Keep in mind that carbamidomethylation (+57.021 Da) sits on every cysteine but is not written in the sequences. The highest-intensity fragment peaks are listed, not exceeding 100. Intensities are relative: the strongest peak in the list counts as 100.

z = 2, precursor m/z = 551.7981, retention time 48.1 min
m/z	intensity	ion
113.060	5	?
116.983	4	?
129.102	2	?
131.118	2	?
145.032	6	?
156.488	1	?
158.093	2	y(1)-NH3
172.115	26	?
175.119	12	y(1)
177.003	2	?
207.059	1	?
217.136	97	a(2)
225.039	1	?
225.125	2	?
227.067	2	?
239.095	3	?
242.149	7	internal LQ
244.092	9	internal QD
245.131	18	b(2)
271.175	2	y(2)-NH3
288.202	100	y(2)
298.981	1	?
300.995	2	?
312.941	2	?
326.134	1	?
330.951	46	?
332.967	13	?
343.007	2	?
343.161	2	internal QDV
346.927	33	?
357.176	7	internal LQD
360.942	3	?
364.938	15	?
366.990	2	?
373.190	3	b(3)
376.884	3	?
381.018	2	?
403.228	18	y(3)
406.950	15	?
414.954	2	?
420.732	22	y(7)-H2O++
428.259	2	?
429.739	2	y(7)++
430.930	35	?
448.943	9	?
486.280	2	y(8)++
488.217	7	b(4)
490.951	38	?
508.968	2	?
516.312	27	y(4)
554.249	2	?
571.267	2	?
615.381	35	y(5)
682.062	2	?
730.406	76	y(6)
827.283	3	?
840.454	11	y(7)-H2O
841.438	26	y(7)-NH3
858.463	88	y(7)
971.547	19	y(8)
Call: MLQDVLDLR
How sure: low, 50%
Other contenders: MLQDVIDLR, low, 50%
The sequence fits with Ile and with Leu.

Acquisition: The biological material was derived from Homo sapiens. The technique used to fragment the peptides was HCD.